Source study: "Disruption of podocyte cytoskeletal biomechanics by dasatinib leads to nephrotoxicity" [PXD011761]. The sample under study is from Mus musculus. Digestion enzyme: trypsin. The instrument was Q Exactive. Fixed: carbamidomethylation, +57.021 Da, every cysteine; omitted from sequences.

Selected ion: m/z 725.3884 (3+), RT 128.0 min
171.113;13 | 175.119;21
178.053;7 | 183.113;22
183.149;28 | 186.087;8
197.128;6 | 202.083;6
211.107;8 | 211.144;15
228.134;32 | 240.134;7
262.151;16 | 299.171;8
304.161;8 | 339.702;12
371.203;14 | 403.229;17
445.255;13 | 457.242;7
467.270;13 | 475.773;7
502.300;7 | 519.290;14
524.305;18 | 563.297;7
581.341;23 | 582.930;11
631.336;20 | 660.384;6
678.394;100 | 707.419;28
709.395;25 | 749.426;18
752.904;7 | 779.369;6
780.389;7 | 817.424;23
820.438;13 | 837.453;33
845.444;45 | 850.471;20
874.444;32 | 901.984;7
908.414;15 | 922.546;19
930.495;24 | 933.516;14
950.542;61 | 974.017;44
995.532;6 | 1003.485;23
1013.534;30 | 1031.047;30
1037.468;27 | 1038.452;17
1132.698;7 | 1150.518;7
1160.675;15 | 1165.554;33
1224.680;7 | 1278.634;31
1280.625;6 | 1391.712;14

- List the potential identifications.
  LNSGLGQLILKEEMEKESR
Confidence: high, 99%
Alternative assignments: none

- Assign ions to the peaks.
  175.119 [y1], 211.107 [b2-NH3], 228.134 [b2], 262.151 [y2], 299.171 [internal LGQ], 467.270 [b5-H2O], 519.290 [y4], 752.904 [y12^2+], 779.369 [y6], 845.444 [y14^2+], 901.984 [y15^2+], 908.414 [y7], 930.495 [y16^2+], 974.017 [y17^2+], 1031.047 [y18^2+], 1037.468 [y8], 1165.554 [y9], 1278.634 [y10], 1391.712 [y11]
Looks chimeric with: QLVRPDQLPIYTAPPLHSK, charge 3, m/z 725.08; its peaks: 371.203 [y3], 581.341 [y5], 678.394 [y6], 709.395 [b6], 749.426 [y7], 837.453 [b7], 950.542 [b8], 1013.534 [y9], 1160.675 [b10]